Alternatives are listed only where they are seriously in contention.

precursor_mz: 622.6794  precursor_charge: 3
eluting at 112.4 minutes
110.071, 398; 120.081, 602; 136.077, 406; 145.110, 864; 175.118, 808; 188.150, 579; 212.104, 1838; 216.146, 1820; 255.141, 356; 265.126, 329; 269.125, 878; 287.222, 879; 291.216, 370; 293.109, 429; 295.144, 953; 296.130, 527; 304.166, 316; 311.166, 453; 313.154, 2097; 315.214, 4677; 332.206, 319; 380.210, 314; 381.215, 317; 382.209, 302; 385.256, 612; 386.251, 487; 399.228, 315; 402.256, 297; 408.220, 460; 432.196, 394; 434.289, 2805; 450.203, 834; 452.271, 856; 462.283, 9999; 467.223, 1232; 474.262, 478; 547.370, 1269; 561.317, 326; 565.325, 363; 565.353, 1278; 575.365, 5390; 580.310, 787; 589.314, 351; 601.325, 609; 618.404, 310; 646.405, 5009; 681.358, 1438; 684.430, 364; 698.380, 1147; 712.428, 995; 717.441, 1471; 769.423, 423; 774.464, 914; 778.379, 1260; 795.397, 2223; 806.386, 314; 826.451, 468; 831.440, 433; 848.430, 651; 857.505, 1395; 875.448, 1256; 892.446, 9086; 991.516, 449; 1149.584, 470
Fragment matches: y1 at 175.118, y2 at 304.166, y3 at 467.223, y4 at 580.310, y5 at 681.358, y6 at 795.397, y7 at 892.446, y8 at 991.516, y10 at 1149.584, b1 at 216.146, b2 at 315.214, b3 at 462.283, b4 at 575.365, b5 at 646.405, b6 at 717.441, b7 at 774.464, y3-NH3 at 450.203, y6-NH3 at 778.379, b8-H2O at 857.505, a1 at 188.150, a2 at 287.222, a3 at 434.289, a4 at 547.370, a5 at 618.404, int. PN at 212.104, immonium F at 120.081, immonium Y at 136.077, tag ion at 145.110
Top hit: [+144.1021]-AVFIAAGTVPNTIYER, 99%
Modifications: an iTRAQ 4-plex tag on the N-terminus
Matched intensity: 74%
Backbone bonds with an ion: 15 of 15
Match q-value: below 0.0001
Neutral mass: 1865.016 Da
Residues whose order the peaks leave open: none

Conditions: Sample species: Acidithiobacillus ferrooxidans ATCC 53993. Conditions of this sample: strain: ATCC 53993; material: cells; itraq mix: control (114), adapted to 100 mM CdSO4 (115), 60 min shock in 75 mM CdSO4 (116). The digesting enzyme was trypsin. The instrument in this experiment was TripleTOF 5600.